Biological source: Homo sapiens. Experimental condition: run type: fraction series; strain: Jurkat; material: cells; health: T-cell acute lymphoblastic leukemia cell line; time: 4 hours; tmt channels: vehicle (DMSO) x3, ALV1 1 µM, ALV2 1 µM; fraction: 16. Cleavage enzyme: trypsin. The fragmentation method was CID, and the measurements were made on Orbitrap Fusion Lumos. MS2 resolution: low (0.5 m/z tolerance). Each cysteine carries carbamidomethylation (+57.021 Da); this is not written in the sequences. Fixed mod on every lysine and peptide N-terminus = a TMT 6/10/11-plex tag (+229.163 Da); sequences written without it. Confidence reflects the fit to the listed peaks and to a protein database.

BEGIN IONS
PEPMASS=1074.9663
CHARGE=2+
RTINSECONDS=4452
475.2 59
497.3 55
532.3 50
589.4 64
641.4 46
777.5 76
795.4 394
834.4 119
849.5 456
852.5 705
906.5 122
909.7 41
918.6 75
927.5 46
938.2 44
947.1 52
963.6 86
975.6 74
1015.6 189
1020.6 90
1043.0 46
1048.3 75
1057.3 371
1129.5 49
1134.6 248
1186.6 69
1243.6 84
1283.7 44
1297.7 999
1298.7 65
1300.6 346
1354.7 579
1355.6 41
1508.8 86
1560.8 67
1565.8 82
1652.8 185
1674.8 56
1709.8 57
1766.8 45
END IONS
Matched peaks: b11 (1297.7), y11 (852.5), b12 (1354.7), b6 (849.5), y10 (795.4), y16 (1300.6), b10 (1134.6), y12 (1015.6), b16 (1652.8), b7 (906.5), y11-H2O (834.4), b9 (1020.6), b8 (963.6), b14 (1508.8), y15 (1243.6), b15 (1565.8), y10-H2O (777.5), y14 (1186.6), y18 (1560.8), b11 13C (1298.7), b4 (589.4), b2 (475.2), b17 (1709.8), y20 (1674.8), y6 (497.3), b3 (532.3), y13 (1129.5), y8 (641.4), b18 (1766.8), y16-NH3 (1283.7), b12 13C (1355.6)
Rank 1: NMGGPYGGGNYGPGGSGGSGGY
Probability correct: 99%
Molecular formula: C88[13C]4H130N25[15N]O32S
Bonds covered: 15 of 21
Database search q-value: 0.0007
Measured neutral mass: 2147.918 Da
Peptide ends: one end was not made by the enzyme
Residues the ladder does not order: N1-M2, P5-Y6, P13-G14, S19-Y22